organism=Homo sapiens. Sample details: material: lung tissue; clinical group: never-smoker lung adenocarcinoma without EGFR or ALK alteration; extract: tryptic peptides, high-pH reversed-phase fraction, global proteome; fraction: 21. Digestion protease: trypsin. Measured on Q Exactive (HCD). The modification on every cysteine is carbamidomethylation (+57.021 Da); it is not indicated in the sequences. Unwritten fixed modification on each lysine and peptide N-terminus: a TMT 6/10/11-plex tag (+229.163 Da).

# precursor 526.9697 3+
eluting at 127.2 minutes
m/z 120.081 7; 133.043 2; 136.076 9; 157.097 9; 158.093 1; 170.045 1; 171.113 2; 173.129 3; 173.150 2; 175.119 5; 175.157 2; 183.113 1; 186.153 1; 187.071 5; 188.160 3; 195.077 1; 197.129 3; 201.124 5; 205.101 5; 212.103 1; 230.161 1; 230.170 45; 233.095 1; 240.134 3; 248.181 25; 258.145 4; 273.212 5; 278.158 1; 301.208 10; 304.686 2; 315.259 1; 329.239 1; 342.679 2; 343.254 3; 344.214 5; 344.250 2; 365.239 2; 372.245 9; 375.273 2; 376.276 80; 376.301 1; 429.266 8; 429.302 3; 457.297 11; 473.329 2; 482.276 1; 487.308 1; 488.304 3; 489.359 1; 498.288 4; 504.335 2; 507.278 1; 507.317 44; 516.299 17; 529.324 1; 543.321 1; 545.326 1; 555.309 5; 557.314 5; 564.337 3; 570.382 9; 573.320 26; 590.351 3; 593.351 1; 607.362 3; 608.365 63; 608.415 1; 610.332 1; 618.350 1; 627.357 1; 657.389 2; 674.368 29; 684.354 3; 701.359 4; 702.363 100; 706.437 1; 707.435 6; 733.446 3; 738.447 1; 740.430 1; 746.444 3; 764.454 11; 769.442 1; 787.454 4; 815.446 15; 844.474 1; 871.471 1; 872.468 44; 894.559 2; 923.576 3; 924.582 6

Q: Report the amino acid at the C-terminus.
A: Lysine (K)

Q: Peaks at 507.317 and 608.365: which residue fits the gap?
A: The interval measures 101.048 and matches threonine (T), residue mass 101.048.

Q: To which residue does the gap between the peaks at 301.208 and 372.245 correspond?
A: Peak-to-peak difference 71.037; matches alanine (A), residue mass 71.037.

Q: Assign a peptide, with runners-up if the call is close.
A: AAGSGELGVTMK
How sure: firm

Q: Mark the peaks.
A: y1 = 376.276, y2 = 507.317, y3 = 608.365, y3²⁺ = 304.686, y4 = 707.435, y5 = 764.454, b1 = 301.208, b2 = 372.245, b3 = 429.266, b4 = 516.299, b5 = 573.320, b6 = 702.363, b7 = 815.446, b8 = 872.468, y3-H2O = 590.351, y5-H2O = 746.444, b4-H2O = 498.288, b5-H2O = 555.309, b6-H2O = 684.354, a1 = 273.212, a2 = 344.250, a4 = 488.304, a5 = 545.326, a6 = 674.368, a7 = 787.454, a8 = 844.474, internal GV = 157.097, internal LG = 171.113, internal VT-CO = 173.129, internal VT-H2O = 183.113, internal GE = 187.071, internal VT = 201.124, internal TM-CO = 205.101, internal TM = 233.095, internal GVT-H2O = 240.134, internal GVT = 258.145, whole tag = 230.170

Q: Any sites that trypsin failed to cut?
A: No, none.